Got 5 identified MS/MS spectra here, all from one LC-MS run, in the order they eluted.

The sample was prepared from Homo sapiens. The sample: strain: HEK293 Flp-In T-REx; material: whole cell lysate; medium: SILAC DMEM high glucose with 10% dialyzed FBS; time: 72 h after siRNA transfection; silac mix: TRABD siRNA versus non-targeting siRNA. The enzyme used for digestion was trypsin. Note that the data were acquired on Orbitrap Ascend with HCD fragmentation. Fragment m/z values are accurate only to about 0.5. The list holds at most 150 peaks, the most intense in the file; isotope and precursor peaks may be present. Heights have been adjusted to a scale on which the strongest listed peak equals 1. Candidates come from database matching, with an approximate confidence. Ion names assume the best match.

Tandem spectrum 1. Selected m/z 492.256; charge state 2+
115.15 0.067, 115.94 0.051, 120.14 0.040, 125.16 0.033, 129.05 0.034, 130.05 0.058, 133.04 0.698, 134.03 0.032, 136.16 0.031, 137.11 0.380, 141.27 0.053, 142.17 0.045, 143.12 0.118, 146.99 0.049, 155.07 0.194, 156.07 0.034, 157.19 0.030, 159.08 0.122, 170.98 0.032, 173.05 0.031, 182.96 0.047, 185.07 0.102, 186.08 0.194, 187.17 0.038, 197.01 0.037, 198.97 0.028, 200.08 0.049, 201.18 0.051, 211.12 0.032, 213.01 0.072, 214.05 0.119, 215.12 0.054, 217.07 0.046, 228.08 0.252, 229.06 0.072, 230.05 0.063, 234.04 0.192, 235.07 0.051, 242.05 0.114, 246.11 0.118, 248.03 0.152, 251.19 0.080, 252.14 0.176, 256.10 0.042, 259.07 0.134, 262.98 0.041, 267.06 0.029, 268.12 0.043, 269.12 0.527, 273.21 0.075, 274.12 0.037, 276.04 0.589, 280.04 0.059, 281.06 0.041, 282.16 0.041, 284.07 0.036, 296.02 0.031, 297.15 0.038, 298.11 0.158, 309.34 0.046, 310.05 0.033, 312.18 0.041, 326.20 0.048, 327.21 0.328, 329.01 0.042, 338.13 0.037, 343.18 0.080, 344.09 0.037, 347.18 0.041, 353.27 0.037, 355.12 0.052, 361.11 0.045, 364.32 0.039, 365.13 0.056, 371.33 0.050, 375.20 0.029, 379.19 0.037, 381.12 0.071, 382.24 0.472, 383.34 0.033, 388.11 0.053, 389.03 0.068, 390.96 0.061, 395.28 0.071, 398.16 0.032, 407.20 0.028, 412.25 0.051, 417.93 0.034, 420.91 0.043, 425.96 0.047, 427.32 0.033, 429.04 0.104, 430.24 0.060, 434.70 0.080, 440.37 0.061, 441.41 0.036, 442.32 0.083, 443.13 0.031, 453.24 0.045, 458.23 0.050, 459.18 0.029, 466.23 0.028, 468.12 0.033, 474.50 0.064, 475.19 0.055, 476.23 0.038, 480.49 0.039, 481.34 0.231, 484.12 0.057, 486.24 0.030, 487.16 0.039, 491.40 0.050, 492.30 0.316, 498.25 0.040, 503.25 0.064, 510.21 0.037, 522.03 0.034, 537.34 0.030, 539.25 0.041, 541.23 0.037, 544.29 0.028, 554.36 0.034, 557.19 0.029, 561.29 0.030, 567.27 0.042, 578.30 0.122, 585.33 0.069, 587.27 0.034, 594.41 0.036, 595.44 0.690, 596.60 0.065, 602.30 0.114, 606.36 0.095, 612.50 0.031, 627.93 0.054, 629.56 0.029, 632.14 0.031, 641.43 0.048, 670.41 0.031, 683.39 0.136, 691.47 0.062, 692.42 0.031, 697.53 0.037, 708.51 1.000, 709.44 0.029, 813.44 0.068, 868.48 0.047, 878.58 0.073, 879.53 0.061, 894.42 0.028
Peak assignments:
y1: 155.07
y2: 269.12
y3: 382.24
y4: 481.34
y5: 595.44
y5++: 298.11
y6: 708.51
y7: 868.48
b2: 276.04
b4: 503.25
b5: 602.30
y1-H2O: 137.11
y2-NH3: 252.14
y5-NH3: 578.30
b2-NH3: 259.07
a2: 248.03
a3: 361.11
y3 13C: 383.34
y5 13C: 596.60
y6 13C: 709.44
Assignment: DC(+57.02)LNVLNK(+8.01), 99%
Cleavages seen: 7 of 7 | Source protein: Prefoldin subunit 5 (PFDN5, Q99471) | Position in protein: 48-55 | Residues whose order the peaks leave open: none

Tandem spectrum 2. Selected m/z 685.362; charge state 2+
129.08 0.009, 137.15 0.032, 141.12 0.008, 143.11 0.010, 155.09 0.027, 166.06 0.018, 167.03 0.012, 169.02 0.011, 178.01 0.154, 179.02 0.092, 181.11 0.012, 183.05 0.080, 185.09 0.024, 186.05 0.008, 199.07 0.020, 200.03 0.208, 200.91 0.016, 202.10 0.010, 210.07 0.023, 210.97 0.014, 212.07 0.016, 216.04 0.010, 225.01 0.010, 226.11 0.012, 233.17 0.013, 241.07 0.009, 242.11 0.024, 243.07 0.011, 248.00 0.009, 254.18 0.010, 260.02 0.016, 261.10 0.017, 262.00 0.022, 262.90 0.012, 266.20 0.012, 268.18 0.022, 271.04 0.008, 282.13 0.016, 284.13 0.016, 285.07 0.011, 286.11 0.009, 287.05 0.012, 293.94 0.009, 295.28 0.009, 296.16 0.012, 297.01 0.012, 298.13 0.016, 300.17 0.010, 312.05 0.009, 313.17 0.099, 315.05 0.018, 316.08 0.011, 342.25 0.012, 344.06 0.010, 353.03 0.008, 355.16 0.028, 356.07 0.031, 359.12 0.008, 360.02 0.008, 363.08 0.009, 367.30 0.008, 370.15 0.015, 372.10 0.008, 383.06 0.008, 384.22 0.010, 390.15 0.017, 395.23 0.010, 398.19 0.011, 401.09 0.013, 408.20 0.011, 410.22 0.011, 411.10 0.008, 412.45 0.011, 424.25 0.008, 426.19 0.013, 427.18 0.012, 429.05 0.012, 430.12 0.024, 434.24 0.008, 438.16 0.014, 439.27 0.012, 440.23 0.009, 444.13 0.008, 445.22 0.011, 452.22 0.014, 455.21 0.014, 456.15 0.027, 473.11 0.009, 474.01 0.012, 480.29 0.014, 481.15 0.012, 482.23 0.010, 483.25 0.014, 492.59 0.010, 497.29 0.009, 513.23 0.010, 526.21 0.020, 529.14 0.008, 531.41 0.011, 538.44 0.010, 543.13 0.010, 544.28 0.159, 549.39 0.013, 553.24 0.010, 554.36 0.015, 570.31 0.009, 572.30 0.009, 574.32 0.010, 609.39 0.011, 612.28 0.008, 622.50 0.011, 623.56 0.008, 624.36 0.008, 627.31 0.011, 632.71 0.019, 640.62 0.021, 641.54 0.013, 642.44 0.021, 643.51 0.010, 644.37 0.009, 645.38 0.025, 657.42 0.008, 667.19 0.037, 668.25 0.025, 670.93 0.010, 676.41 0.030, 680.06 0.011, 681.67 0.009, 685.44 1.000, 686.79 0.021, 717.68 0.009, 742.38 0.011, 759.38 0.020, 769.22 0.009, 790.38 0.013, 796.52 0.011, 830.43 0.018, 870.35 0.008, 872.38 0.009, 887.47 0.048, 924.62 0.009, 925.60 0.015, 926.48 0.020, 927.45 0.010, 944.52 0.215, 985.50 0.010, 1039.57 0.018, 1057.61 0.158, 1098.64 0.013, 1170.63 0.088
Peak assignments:
y1: 155.09
y2: 284.13
y4: 544.28
y5: 645.38
y6: 759.38
y7: 830.43
y8: 887.47
y9: 944.52
y10: 1057.61
y11: 1170.63
b2: 200.03
b3: 313.17
b4: 426.19
b5: 483.25
y1-H2O: 137.15
y2-H2O: 266.20
y3-NH3: 430.12
y4-H2O: 526.21
y5-H2O: 627.31
y6-NH3: 742.38
y9-H2O: 926.48
y10-H2O: 1039.57
b2-NH3: 183.05
b3-NH3: 296.16
precursor-H2O++: 676.41
y9-H2O 13C: 927.45
Assignment: AQILGGANTPYEK(+8.01), 99%
Cleavages seen: 10 of 12 | Source protein: Ubiquitin-conjugating enzyme E2 T (UBE2T, Q9NPD8) | Position in protein: 36-48 | Residues whose order the peaks leave open: A1-Q2, P10-Y11

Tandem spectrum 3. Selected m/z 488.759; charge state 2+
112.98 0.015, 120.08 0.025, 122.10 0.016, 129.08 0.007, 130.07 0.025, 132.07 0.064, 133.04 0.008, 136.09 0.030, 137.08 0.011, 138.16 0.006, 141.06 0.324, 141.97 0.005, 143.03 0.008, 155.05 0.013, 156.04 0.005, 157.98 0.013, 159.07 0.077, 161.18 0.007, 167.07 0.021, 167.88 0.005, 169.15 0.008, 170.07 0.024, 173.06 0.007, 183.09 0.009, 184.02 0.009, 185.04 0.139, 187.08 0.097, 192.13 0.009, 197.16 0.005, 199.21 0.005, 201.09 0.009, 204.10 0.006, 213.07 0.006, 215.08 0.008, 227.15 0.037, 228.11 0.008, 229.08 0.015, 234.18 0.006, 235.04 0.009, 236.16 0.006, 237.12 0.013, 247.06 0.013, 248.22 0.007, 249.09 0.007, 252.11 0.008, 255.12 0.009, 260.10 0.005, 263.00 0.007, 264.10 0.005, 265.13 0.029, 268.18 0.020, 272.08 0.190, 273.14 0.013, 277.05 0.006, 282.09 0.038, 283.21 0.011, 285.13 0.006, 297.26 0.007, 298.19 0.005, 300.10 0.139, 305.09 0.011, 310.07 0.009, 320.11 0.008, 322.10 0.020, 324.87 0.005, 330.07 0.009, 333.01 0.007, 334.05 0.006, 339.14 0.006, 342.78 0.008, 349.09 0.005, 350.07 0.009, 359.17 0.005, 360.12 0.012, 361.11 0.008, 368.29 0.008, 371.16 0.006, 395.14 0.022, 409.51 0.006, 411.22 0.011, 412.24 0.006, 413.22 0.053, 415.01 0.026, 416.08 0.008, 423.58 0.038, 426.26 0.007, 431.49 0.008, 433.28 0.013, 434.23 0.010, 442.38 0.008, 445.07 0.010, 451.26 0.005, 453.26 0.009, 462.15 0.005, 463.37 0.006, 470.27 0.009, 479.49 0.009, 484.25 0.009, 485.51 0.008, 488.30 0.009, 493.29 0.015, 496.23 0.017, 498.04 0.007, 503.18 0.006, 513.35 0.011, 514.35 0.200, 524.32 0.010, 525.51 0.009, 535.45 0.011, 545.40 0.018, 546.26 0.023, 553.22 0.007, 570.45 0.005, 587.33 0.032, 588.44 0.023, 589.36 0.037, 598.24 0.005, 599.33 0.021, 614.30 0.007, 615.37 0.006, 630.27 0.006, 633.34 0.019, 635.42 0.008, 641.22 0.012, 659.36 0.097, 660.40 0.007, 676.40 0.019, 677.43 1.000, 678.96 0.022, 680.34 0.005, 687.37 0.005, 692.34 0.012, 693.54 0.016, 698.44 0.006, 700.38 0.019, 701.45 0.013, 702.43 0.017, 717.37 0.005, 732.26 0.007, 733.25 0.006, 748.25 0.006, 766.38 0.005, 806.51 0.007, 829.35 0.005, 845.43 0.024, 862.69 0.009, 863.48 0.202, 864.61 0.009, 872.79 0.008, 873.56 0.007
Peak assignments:
y1: 185.04
y3: 413.22
y4: 514.35
y6: 863.48
y1-H2O: 167.07
y3-H2O: 395.14
y6-H2O: 845.43
b4-H2O: 546.26
a2: 272.08
y2 or b2: 300.10
b5-H2O or y5-H2O: 659.36
y5 or b5: 677.43
immonium Y: 136.09
immonium W: 159.07
y6 13C: 864.61
Assignment: LWYTLDR(+10.01), 99%
Cleavages seen: 4 of 6 | Residues whose order the peaks leave open: W2-Y3, L5-D6

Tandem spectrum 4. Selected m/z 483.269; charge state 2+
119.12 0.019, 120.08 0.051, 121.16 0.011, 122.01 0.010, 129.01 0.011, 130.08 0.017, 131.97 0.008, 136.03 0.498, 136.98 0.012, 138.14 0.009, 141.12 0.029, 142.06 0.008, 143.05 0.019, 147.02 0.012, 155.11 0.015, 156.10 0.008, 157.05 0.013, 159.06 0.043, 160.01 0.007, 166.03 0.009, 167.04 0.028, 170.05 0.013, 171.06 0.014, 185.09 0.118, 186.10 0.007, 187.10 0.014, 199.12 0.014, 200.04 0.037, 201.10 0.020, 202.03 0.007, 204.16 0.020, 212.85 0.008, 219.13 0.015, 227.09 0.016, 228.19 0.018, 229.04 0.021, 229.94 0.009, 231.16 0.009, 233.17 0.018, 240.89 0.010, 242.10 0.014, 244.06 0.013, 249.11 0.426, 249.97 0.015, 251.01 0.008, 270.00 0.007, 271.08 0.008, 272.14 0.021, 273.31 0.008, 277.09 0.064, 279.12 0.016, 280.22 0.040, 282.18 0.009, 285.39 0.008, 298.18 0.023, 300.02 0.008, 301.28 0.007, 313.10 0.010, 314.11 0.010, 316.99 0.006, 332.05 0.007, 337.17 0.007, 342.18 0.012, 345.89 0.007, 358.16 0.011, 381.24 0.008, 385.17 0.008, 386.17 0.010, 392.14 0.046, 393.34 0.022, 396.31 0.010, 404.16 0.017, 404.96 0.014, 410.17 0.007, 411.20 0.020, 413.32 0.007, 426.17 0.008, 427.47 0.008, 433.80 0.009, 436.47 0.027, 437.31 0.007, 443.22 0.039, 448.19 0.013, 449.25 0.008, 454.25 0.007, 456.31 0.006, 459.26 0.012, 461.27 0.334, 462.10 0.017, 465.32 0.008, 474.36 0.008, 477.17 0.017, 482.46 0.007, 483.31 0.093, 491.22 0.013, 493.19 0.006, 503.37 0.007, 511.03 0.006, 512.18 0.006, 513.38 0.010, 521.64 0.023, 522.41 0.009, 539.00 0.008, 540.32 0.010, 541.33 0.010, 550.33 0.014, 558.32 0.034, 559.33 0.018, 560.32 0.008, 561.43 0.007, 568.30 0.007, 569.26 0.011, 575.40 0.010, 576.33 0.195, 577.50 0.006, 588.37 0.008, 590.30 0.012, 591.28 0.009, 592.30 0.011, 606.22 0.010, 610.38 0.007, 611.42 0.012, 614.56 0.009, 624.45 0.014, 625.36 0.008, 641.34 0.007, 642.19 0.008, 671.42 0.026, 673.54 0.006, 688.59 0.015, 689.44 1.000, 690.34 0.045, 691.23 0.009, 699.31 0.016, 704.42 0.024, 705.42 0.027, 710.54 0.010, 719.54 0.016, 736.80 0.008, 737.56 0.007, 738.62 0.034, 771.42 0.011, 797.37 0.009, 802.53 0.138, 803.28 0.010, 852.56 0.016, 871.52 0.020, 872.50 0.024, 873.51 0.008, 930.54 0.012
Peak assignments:
y1: 185.09
y2: 298.18
y3: 461.27
y4: 576.33
y5: 689.44
y6: 802.53
b2: 277.09
y1-H2O: 167.04
y2-H2O: 280.22
y3-H2O: 443.22
y4-H2O: 558.32
y5-H2O: 671.42
a2: 249.11
y3 13C: 462.10
y4 13C: 577.50
y5 13C: 690.34
Assignment: YILDYLR(+10.01), 99%
Cleavages seen: 6 of 6 | Residues whose order the peaks leave open: none

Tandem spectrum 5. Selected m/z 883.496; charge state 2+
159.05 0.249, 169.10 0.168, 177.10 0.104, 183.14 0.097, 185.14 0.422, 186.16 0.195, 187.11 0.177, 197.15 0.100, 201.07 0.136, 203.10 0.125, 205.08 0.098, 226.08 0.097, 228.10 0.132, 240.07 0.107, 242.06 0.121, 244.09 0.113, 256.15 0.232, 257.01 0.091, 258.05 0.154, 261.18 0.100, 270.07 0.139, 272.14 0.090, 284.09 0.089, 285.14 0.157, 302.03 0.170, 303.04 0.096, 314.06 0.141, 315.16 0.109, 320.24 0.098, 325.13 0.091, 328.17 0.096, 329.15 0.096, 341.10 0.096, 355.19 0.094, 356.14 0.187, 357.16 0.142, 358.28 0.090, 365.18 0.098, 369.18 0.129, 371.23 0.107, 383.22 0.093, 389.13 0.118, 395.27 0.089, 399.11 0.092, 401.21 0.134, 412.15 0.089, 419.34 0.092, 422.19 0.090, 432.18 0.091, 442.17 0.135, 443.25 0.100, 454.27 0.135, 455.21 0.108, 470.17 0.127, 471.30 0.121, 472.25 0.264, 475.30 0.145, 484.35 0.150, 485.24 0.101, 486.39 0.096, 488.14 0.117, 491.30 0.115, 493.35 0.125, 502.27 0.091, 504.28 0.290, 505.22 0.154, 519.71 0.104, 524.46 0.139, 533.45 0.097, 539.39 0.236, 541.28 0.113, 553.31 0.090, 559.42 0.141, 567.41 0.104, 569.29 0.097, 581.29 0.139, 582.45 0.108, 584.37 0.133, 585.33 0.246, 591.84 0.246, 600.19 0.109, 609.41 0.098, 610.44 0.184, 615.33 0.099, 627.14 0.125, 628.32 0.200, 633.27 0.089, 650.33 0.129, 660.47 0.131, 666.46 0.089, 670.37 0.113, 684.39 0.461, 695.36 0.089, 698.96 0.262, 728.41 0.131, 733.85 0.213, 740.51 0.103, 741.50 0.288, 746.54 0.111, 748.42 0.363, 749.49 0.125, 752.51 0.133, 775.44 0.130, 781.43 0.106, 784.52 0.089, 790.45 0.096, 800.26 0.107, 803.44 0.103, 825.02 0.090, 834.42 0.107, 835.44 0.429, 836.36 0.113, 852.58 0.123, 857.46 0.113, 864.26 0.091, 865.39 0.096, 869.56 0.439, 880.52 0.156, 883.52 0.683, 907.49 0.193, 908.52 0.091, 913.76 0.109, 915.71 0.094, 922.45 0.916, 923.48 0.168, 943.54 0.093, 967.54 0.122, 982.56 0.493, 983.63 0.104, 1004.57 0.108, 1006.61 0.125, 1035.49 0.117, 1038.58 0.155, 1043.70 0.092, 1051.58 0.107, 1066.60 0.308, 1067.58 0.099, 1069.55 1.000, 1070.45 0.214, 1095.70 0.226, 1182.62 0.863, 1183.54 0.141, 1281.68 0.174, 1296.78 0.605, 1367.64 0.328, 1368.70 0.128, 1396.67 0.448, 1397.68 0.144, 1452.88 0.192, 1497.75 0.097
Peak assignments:
y2: 256.15
y3: 369.18
y5: 539.39
y6: 610.44
y7: 741.50
y8: 869.56
y9: 982.56
y10: 1095.70
y11: 1182.62
y12: 1296.78
y14: 1452.88
b4: 371.23
b6: 584.37
b8: 784.52
b9-NH3: 880.52
y1 or b2: 185.14
y9 13C: 983.63
y11 13C: 1183.54
Assignment: IAEGVNSLLQMAGLLAR(+10.01), 99%
Cleavages seen: 12 of 16 | Source protein: Replication factor C subunit 2 (RFC2, P35250) | Position in protein: 327-343 | Residues whose order the peaks leave open: I1-E3, G13-L14, A16-R17